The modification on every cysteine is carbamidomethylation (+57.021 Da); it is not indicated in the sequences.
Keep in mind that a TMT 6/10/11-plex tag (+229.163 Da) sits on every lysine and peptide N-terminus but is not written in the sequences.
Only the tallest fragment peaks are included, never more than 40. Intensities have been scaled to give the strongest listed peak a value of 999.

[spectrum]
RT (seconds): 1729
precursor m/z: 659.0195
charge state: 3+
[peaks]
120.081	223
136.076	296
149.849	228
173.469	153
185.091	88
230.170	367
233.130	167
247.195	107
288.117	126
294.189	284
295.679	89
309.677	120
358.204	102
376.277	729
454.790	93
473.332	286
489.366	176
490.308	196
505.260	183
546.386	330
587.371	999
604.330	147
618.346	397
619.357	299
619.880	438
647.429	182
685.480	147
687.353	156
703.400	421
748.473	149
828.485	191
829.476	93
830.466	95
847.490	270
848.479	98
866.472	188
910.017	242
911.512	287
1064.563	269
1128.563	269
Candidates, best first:
1. M(ox)NLVYFDPYPNK (firm)
Calculated monoisotopic mass: 1974.0327 Da; Share of listed intensity explained: 47%
Fragment ions: 120.081 (F immonium), 136.076 (Y immonium), 230.170 (tag ion), 294.189 (y3++), 376.277 (y1), 587.371 (y3), 604.330 (b3), 703.400 (b4), 830.466 (y5-NH3), 847.490 (y5), 866.472 (b5), 1064.563 (b7-CH4SO), 1128.563 (b7)

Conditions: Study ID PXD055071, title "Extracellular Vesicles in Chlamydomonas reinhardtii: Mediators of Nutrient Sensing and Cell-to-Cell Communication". Origin (species): Chlamydomonas reinhardtii. Recorded for this sample: material: extracellular vesicles from culture medium. The protease used was trypsin. Fragmentation by HCD; spectra measured on Orbitrap Fusion.